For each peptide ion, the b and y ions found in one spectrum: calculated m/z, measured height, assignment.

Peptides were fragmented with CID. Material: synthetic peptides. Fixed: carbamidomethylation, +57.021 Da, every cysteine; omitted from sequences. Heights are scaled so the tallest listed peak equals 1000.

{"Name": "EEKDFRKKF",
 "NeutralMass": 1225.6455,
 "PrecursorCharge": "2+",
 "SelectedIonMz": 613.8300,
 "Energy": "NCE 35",
 "msms": [[294.181, 188, "y2"], [467.243, 62, "b7(2+)"], [484.787, 625, "y7(2+)"], [531.291, 1000, "b8(2+)"], [549.309, 562, "y8(2+)"], [578.377, 125, "y4"], [725.446, 312, "y5"], [840.473, 250, "y6"], [933.479, 125, "b7"]]}

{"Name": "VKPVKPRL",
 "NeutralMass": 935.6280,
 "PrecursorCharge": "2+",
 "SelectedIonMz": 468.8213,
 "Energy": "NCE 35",
 "msms": [[228.171, 140, "b2"], [355.240, 1000, "y6(2+)"], [385.256, 30, "y3"], [403.274, 50, "b7(2+)"], [419.287, 70, "y7(2+)"], [513.351, 40, "y4"], [612.419, 20, "y5"], [709.472, 820, "y6"]]}

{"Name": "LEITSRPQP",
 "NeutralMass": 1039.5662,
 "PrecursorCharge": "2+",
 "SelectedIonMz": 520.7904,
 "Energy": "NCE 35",
 "msms": [[243.134, 450, "b2"], [244.129, 40, "y2"], [249.145, 50, "y4(2+)"], [292.661, 10, "y5(2+)"], [341.182, 220, "y3"], [343.185, 20, "y6(2+)"], [350.703, 20, "b6(2+)"], [356.218, 170, "b3"], [399.229, 30, "b7(2+)"], [399.727, 180, "y7(2+)"], [457.266, 110, "b4"], [463.259, 420, "b8(2+)"], [464.248, 1000, "y8(2+)"], [497.283, 100, "y4"], [544.298, 20, "b5"], [584.315, 210, "y5"], [685.363, 410, "y6"], [700.399, 260, "b6"], [797.452, 40, "b7"], [798.447, 670, "y7"], [925.510, 300, "b8"], [927.489, 30, "y8"]]}

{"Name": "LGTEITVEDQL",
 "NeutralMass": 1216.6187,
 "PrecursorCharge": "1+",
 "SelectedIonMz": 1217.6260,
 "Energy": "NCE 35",
 "msms": [[375.187, 10, "y3"], [401.203, 40, "b4"], [504.230, 30, "y4"], [514.287, 50, "b5"], [603.298, 60, "y5"], [615.335, 90, "b6"], [704.346, 320, "y6"], [714.403, 310, "b7"], [817.430, 160, "y7"], [843.446, 250, "b8"], [946.473, 30, "y8"], [958.473, 660, "b9"], [1086.531, 1000, "b10"], [1104.542, 40, "y10"]]}

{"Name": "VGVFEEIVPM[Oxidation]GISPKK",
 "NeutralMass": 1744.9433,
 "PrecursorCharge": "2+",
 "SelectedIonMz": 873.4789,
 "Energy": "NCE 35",
 "msms": [[372.261, 161, "y3"], [459.293, 258, "y4"], [532.277, 65, "b5"], [572.377, 32, "y5"], [629.398, 129, "y6"], [661.319, 226, "b6"], [672.366, 97, "y12(2+)"], [745.900, 355, "y13(2+)"], [774.403, 903, "b7"], [776.433, 65, "y7"], [795.434, 97, "y14(2+)"], [823.945, 97, "y15(2+)"], [972.555, 1000, "y9"], [1085.639, 452, "y10"], [1214.681, 387, "y11"], [1287.665, 129, "b12"], [1343.724, 194, "y12"], [1374.697, 97, "b13"], [1490.792, 32, "y13"]]}

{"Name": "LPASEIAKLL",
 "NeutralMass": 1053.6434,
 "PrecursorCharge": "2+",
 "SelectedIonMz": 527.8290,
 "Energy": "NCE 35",
 "msms": [[211.144, 70, "b2"], [245.186, 160, "y2"], [282.181, 40, "b3"], [369.213, 30, "b4"], [373.281, 100, "y3"], [405.740, 150, "b8(2+)"], [422.761, 10, "y8(2+)"], [444.318, 120, "y4"], [462.282, 450, "b9(2+)"], [471.287, 1000, "y9(2+)"], [498.256, 100, "b5"], [557.402, 100, "y5"], [611.340, 80, "b6"], [682.377, 140, "b7"], [686.445, 70, "y6"], [773.477, 140, "y7"], [810.472, 430, "b8"], [844.514, 220, "y8"], [923.556, 130, "b9"], [941.567, 70, "y9"]]}

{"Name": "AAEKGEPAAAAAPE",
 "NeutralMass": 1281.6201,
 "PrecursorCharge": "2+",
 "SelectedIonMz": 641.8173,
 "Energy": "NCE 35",
 "msms": [[245.113, 460, "y2"], [316.150, 90, "y3"], [387.187, 30, "y4"], [448.727, 60, "b10(2+)"], [458.225, 40, "y5"], [484.246, 150, "b11(2+)"], [506.259, 30, "y11(2+)"], [519.764, 190, "b12(2+)"], [529.262, 20, "y6"], [568.291, 80, "b13(2+)"], [570.780, 20, "y12(2+)"], [586.283, 90, "b6"], [606.299, 20, "y13(2+)"], [697.352, 100, "y8"], [754.373, 30, "b8"], [825.410, 240, "b9"], [826.394, 40, "y9"], [883.416, 10, "y10"], [896.447, 60, "b10"], [967.484, 160, "b11"], [1038.521, 1000, "b12"]]}

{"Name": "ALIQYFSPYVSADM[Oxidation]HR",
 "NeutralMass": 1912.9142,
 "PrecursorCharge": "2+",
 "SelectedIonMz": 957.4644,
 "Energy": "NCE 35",
 "msms": [[298.213, 20, "b3"], [312.178, 10, "y2"], [426.271, 30, "b4"], [459.213, 120, "y3"], [546.251, 40, "y9(2+)"], [574.240, 40, "y4"], [589.334, 120, "b5"], [645.277, 80, "y5"], [663.301, 20, "y11(2+)"], [732.309, 430, "y6"], [736.403, 130, "b6"], [744.832, 70, "y12(2+)"], [808.862, 110, "y13(2+)"], [823.435, 140, "b7"], [831.378, 130, "y7"], [865.404, 190, "y14(2+)"], [870.409, 10, "b15(2+)"], [920.488, 40, "b8"], [921.946, 40, "y15(2+)"], [994.441, 50, "y8"], [1083.551, 50, "b9"], [1091.494, 1000, "y9"], [1178.526, 820, "y10"], [1182.619, 150, "b10"], [1269.651, 20, "b11"], [1325.594, 540, "y11"], [1340.688, 20, "b12"], [1455.715, 50, "b13"], [1488.658, 240, "y12"], [1616.716, 50, "y13"], [1739.810, 40, "b15"]]}

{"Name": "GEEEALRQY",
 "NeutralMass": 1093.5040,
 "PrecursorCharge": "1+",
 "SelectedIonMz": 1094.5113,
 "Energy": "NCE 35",
 "msms": [[445.157, 10, "b4"], [466.241, 40, "y3"], [516.194, 40, "b5"], [579.325, 50, "y4"], [629.278, 70, "b6"], [650.362, 500, "y5"], [779.405, 550, "y6"], [785.379, 580, "b7"], [908.447, 1000, "y7"], [913.437, 270, "b8"], [1037.490, 20, "y8"]]}

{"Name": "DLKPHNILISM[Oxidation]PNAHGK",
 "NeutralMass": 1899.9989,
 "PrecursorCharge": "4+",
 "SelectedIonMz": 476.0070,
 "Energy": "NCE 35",
 "msms": [[204.134, 70, "y2"], [227.637, 53, "b4(2+)"], [229.118, 123, "b2"], [296.166, 193, "b5(2+)"], [312.167, 351, "y6(2+)"], [324.164, 18, "y9(3+)"], [341.193, 105, "y3"], [348.878, 35, "b9(3+)"], [353.188, 842, "b6(2+)"], [361.859, 35, "y10(3+)"], [377.889, 70, "b10(3+)"], [385.684, 70, "y7(2+)"], [399.553, 158, "y11(3+)"], [409.730, 438, "b7(2+)"], [412.230, 175, "y4"], [426.901, 158, "b11(3+)"], [429.200, 193, "y8(2+)"], [437.568, 70, "y12(3+)"], [454.266, 105, "b4"], [459.252, 53, "b12(3+)"], [466.272, 263, "b8(2+)"], [483.254, 53, "y13(3+)"], [485.742, 175, "y9(2+)"], [497.266, 35, "b13(3+)"], [515.605, 790, "y14(3+)"], [520.945, 53, "b14(3+)"], [522.814, 175, "b9(2+)"], [526.273, 35, "y5"], [542.284, 737, "y10(2+)"], [558.303, 386, "y15(3+)"], [566.330, 351, "b10(2+)"], [585.638, 53, "b16(3+)"], [591.325, 351, "b5"], [595.998, 35, "y16(3+)"], [598.826, 351, "y11(2+)"], [623.326, 1000, "y6"], [639.847, 246, "b11(2+)"], [655.848, 158, "y12(2+)"], [688.374, 53, "b12(2+)"], [705.368, 53, "b6"], [724.377, 35, "y13(2+)"], [770.361, 35, "y7"], [772.904, 35, "y14(2+)"], [818.452, 35, "b7"], [857.393, 140, "y8"], [970.477, 18, "y9"]]}

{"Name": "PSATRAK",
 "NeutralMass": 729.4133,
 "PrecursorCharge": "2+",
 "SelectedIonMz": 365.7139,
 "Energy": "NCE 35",
 "msms": [[147.113, 70, "y1"], [185.092, 360, "b2"], [218.150, 40, "y2"], [238.153, 100, "y4(2+)"], [256.129, 50, "b3"], [257.143, 20, "b5(2+)"], [273.672, 40, "y5(2+)"], [292.661, 70, "b6(2+)"], [317.188, 170, "y6(2+)"], [357.177, 480, "b4"], [374.251, 50, "y3"], [475.299, 280, "y4"], [513.278, 60, "b5"], [546.336, 960, "y5"], [584.315, 100, "b6"], [633.368, 1000, "y6"]]}

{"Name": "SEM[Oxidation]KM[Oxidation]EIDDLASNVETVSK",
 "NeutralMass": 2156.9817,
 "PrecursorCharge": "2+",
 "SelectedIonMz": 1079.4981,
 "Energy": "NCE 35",
 "msms": [[434.261, 20, "y4"], [563.304, 20, "y5"], [662.372, 10, "y6"], [768.290, 20, "b6"], [776.415, 30, "y7"], [798.350, 10, "b14(2+)"], [863.447, 80, "y8"], [881.374, 30, "b7"], [897.943, 10, "y16(2+)"], [934.484, 70, "y9"], [962.929, 10, "b17(2+)"], [971.461, 40, "y17(2+)"], [996.401, 50, "b8"], [1006.445, 30, "b18(2+)"], [1035.982, 10, "y18(2+)"], [1047.568, 1000, "y10"], [1111.428, 50, "b9"], [1162.595, 100, "y11"], [1224.512, 20, "b10"], [1277.622, 80, "y12"], [1295.549, 40, "b11"], [1382.581, 10, "b12"], [1390.706, 30, "y13"], [1496.624, 10, "b13"], [1519.749, 30, "y14"], [1595.693, 10, "b14"], [1666.784, 20, "y15"], [1724.735, 10, "b15"]]}

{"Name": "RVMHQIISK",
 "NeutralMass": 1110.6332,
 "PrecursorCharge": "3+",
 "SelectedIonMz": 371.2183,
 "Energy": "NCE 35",
 "msms": [[147.113, 80, "y1"], [234.145, 170, "y2"], [256.177, 30, "b2"], [262.642, 310, "b4(2+)"], [294.689, 80, "y5(2+)"], [326.671, 1000, "b5(2+)"], [347.229, 210, "y3"], [363.219, 150, "y6(2+)"], [383.213, 440, "b6(2+)"], [387.217, 290, "b3"], [428.739, 20, "y7(2+)"], [439.755, 240, "b7(2+)"], [460.313, 350, "y4"], [483.271, 150, "b8(2+)"], [524.276, 490, "b4"], [588.372, 210, "y5"], [652.335, 40, "b5"], [765.419, 30, "b6"]]}